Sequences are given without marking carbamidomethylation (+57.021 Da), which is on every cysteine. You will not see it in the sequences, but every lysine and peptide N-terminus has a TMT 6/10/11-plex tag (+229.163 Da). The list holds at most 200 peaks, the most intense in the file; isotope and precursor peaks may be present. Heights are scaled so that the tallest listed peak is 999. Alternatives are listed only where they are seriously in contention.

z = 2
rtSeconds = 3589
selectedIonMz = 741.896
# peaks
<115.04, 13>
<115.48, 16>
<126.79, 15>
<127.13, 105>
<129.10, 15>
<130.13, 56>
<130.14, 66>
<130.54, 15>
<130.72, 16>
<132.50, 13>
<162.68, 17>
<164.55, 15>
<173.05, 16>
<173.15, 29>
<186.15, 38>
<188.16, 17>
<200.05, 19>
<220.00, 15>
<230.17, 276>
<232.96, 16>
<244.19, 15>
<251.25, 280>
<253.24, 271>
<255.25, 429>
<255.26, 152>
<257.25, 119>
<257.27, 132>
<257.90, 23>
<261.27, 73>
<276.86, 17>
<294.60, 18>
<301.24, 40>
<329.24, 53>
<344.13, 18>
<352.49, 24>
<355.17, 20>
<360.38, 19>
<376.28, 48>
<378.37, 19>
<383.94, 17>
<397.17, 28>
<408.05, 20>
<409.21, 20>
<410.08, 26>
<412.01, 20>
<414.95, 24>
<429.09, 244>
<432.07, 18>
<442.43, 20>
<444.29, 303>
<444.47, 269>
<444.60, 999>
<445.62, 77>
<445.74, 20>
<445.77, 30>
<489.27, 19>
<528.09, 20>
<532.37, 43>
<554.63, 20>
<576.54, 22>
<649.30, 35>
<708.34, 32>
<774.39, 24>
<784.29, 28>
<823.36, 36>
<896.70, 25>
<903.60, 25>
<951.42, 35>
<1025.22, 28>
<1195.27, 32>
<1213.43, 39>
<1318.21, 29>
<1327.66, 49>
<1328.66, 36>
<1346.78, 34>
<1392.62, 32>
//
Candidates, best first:
1) VCCSSQGVK | 0.90
PTMs: only the fixed ones; Calculated monoisotopic mass: 1481.7736 Da; Intensity explained: 15%; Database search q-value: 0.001; Observed mass: 1481.777 Da
Annotation: 230.17 is tag ion | 127.13 is tag reporter | 130.14 is tag reporter | 130.13 is tag reporter | 329.24 is b1 | 376.28 is y1 | 532.37 is y3 | 301.24 is a1 | 823.36 is b5 | 951.42 is b6 | 649.30 is b3 | 489.27 is b2

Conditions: The sample analysed here came from Cyprinodon variegatus. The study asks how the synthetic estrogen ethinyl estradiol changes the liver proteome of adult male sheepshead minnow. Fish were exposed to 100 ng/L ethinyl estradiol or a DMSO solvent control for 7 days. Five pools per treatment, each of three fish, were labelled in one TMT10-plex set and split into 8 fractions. Recorded for this sample: run type: fraction series; material: liver; sex: male; TMT mix: 5 ethinyl estradiol 100 ng/L pools and 5 solvent control (DMSO) pools; time: 7 days exposure. Proteins were subjected to digestion with trypsin. Data acquired on LTQ Orbitrap Elite.